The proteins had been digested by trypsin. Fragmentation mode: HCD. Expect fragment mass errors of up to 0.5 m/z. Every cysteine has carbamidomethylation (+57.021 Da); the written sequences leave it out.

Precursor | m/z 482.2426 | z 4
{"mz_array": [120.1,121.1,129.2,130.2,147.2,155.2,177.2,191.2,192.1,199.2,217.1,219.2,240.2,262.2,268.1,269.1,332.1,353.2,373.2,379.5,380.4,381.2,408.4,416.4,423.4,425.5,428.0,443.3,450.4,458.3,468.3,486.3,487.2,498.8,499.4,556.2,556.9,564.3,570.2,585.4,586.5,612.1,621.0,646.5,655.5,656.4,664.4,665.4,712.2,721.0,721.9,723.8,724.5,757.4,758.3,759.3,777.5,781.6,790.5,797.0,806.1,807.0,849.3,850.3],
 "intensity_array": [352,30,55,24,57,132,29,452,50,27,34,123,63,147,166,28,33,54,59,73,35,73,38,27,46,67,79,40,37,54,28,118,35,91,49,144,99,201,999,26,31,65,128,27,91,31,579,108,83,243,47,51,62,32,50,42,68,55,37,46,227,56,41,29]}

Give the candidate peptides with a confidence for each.
AFPGIISEDFSEKKDDK - 99%

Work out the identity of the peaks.
570.2 [y15+++]; 664.4 [y11++]; 191.2 [a2]; 120.1 [Imm-F]; 721.0 [y12++]; 806.1 [y14++]; 262.2 [y2]; 556.2 [y9++]; 621.0 [y10++]; 219.2 [b2]; 486.3 [b5]; 498.8 [y8++]; 655.5 [y11-H2O++]; 777.5 [y13++]; 373.2 [b4]; 147.2 [y1]; 849.3 [y7]; 850.3 [y7 13C]; 468.3 [b5-H2O]

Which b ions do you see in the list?
b2, b4 and b5.

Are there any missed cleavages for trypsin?
The count is 2, after K13 and K14.

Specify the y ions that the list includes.
y1, y2, y7, y8, y9, y10, y11, y12, y13, y14 and y15.